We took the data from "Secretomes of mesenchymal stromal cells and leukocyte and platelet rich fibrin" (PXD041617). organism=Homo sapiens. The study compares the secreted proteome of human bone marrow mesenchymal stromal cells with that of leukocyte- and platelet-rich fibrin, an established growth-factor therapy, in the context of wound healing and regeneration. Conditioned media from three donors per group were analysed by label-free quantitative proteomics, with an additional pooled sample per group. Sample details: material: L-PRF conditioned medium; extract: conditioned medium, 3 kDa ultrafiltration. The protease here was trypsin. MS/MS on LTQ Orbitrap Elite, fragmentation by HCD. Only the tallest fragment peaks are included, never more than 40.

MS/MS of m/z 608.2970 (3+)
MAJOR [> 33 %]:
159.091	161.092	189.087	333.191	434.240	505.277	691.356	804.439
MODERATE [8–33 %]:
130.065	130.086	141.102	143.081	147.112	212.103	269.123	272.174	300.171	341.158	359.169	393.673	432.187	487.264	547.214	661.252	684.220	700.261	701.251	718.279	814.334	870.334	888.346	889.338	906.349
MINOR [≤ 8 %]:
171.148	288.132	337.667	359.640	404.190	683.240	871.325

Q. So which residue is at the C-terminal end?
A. It is lysine (K).

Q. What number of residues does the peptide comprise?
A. Length: 16 residues.

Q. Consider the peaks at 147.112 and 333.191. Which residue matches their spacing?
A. Observed 186.079, residue mass 186.079, matched to tryptophan (W).

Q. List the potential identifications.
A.
#1 STPNGYDNGIIWATWK, high

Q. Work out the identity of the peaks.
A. 804.44: y6 | 691.36: y5 | 505.28: y4 | 159.09: imm(W) | 434.24: y3 | 161.09: a2 | 333.19: y2 | 189.09: b2 | 547.21: int(PNGYD) | 212.10: int(PN) | 147.11: y1 | 300.17: int(IW) | 359.17: int(WAT) | 272.17: int(IW-28) | 906.35: b9 | 269.12: int(PNG) | 432.19: int(PNGY) | 487.26: y4-18 | 341.16: int(WAT-18) | 888.35: b9-18 | 889.34: b9-17 | 130.09: y1-17 | 337.67: y5-17(2+) | 288.13: int(TW)

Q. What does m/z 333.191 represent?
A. m/z 333.191 corresponds to y2, i.e. the last 2 residues (WK), charge 1+.